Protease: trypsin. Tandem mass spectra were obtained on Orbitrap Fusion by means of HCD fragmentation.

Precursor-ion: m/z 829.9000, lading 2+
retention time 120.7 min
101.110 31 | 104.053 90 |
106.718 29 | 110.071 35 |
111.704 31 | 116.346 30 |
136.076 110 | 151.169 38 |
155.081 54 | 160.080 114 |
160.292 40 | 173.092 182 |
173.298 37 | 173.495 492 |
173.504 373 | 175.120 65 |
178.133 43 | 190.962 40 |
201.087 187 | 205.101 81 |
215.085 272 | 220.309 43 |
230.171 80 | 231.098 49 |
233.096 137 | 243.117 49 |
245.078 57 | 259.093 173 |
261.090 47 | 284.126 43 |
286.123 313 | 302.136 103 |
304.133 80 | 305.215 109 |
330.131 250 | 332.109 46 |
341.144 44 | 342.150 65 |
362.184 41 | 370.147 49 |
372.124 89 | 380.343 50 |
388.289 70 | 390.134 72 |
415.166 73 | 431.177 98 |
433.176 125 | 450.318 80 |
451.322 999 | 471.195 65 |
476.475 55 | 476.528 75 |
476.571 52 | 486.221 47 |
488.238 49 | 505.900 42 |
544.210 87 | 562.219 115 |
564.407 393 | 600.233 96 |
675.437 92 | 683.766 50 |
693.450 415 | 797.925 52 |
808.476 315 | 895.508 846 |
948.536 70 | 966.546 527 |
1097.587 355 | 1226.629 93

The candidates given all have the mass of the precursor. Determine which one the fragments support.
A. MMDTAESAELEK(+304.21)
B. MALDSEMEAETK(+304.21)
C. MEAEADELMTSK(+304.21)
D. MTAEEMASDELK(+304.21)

D = MTAEEMASDELK(+304.21).

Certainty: almost certain
Explained peaks:
| m/z | ion |
|---|---|
| 104.053 | Imm-M |
| 155.081 | internal TA-H2O |
| 173.092 | internal TA |
| 201.087 | internal AE |
| 205.101 | a2 |
| 215.085 | b2-H2O |
| 231.098 | internal EE-CO |
| 233.096 | b2 |
| 245.078 | internal DE |
| 259.093 | internal EE |
| 261.090 | internal EM |
| 284.126 | internal TAE-H2O |
| 286.123 | b3-H2O |
| 302.136 | internal TAE |
| 304.133 | b3 |
| 305.215 | intact tag |
| 330.131 | internal AEE |
| 332.109 | internal SDE |
| 372.124 | internal EEM-H2O |
| 390.134 | internal EEM |
| 415.166 | b4-H2O |
| 431.177 | internal TAEE |
| 433.176 | b4 |
| 451.322 | y1 |
| 544.210 | b5-H2O |
| 562.219 | b5 |
| 564.407 | y2 |
| 675.437 | y3-H2O |
| 693.450 | y3 |
| 808.476 | y4 |
| 895.508 | y5 |
| 948.536 | y6-H2O |
| 966.546 | y6 |
| 1097.587 | y7 |
| 1226.629 | y8 |